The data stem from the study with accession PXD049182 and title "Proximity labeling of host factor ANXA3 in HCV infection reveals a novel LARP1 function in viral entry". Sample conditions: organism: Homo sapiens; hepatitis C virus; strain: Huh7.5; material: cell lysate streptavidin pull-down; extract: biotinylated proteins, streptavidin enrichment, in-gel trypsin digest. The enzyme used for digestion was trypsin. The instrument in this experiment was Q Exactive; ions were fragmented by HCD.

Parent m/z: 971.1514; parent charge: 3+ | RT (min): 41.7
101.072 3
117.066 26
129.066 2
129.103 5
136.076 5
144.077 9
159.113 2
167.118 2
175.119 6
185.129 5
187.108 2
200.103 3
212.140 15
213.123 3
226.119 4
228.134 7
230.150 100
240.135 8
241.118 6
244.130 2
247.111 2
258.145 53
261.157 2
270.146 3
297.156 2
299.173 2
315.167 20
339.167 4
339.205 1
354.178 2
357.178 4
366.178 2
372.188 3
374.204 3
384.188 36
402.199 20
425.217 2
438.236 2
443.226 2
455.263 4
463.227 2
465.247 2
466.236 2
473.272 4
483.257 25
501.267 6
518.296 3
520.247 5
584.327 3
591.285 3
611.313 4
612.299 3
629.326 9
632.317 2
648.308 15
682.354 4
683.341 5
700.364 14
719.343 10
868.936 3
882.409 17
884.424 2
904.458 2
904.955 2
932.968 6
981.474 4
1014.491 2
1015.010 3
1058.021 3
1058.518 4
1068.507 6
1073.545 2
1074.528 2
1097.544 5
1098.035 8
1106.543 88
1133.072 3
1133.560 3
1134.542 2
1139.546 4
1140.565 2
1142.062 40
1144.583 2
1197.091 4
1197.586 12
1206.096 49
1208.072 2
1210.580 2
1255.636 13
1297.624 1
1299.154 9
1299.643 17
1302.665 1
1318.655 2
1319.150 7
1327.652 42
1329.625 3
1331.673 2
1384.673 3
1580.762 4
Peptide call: (cam)-SLGSVQAPSYGARPVSSAASVYAGAGGSGSR
Conf.: likely
Also possible: none
Ion assignments: {"101.07": "immonium Q", "117.07": "a1", "129.07": "int(GA)", "136.08": "immonium Y", "159.11": "int(SV-CO)", "175.12": "y1", "187.11": "int(SV)", "200.10": "int(QA)", "226.12": "int(GSV-H2O)", "228.13": "int(VQ)", "230.15": "a2", "240.14": "b2-H2O", "244.13": "int(GSV)", "258.15": "b2", "297.16": "b3-H2O", "299.17": "int(VQA)", "315.17": "b3", "372.19": "int(GSVQ)", "374.20": "a4", "384.19": "b4-H2O", "402.20": "b4", "463.23": "y5", "473.27": "a5", "483.26": "b5-H2O", "501.27": "b5", "520.25": "y6", "591.29": "y7", "611.31": "b6-H2O", "612.30": "b6-NH3", "629.33": "b6", "632.32": "int(PSYGAR)", "648.31": "y8", "682.35": "b7-H2O", "683.34": "b7-NH3", "700.36": "b7", "719.34": "y9", "868.94": "y19++", "882.41": "y10", "904.46": "y20++", "904.96": "y20++ M+1", "932.97": "y21++", "981.47": "y11", "1014.49": "y22++", "1058.02": "y23++", "1058.52": "y23++ M+1", "1068.51": "y12", "1097.54": "y24-H2O++", "1098.04": "y24-NH3++", "1106.54": "y24++", "1139.55": "y13", "1142.06": "y25++", "1197.09": "y26-H2O++", "1197.59": "y26-NH3++", "1206.10": "y26++", "1210.58": "y14", "1255.64": "y27++", "1297.62": "y15", "1318.66": "y29-H2O++", "1319.15": "y29-NH3++", "1327.65": "y29++", "1331.67": "b13", "1580.76": "y18"}